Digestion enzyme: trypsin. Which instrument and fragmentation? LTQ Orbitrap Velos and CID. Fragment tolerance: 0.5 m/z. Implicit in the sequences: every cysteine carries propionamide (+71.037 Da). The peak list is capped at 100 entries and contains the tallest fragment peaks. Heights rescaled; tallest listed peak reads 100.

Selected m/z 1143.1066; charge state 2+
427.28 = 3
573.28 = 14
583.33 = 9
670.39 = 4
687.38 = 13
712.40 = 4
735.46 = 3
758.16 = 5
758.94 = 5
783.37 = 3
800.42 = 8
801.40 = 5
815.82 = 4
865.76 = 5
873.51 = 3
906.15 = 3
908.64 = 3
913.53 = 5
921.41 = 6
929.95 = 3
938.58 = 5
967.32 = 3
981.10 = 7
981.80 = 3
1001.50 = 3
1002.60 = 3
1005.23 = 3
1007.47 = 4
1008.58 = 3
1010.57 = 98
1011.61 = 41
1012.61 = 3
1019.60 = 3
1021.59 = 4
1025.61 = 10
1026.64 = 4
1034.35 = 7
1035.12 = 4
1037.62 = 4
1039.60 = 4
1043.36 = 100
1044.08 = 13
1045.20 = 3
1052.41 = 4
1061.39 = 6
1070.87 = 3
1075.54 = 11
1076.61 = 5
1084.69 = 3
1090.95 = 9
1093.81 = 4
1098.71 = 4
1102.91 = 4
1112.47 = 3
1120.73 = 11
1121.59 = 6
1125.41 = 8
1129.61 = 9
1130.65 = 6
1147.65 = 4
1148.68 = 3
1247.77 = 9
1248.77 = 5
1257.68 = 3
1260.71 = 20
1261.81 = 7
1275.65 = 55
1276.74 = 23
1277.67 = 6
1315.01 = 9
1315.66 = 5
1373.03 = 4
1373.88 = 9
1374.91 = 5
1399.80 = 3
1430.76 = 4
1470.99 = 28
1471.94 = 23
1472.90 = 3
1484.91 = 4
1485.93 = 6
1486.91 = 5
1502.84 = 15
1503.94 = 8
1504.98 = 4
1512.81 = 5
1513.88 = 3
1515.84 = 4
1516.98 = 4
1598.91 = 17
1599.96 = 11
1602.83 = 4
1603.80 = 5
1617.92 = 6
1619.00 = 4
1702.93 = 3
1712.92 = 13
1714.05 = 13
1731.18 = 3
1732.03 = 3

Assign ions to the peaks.
573.28 y5, 687.38 y6, 800.42 y7, 913.53 y8, 1010.57 y9, 1147.65 y10, 1260.71 y11, 1373.88 y12, 1502.84 y13, 1617.92 y14, 1043.36 y18++, 427.28 b4, 1025.61 b9, 1275.65 b11, 1598.91 b14, 1712.92 b15, 670.39 y6-NH3, 1129.61 y10-H2O, 1484.91 y13-H2O, 1007.47 b9-H2O, 1120.73 b10-H2O, 1257.68 b11-H2O, 1247.77 a11, 801.40 y7 13C, 1011.61 y9 13C, 1026.64 b9 13C, 1148.68 y10 13C, 1261.81 y11 13C, 1276.74 b11 13C, 1374.91 y12 13C, 1503.94 y13 13C, 1599.96 b14 13C, 1619.00 y14 13C, 1714.05 b15 13C

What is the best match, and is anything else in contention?
VTPEQLDELLHPIINPAEEK - 0.99

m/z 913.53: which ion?
At m/z 913.53: y8, corresponding to the last 8 residues (IINPAEEK), charge 1+.

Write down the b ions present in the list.
b4, b9, b11, b14 and b15.

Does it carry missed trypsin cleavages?
None.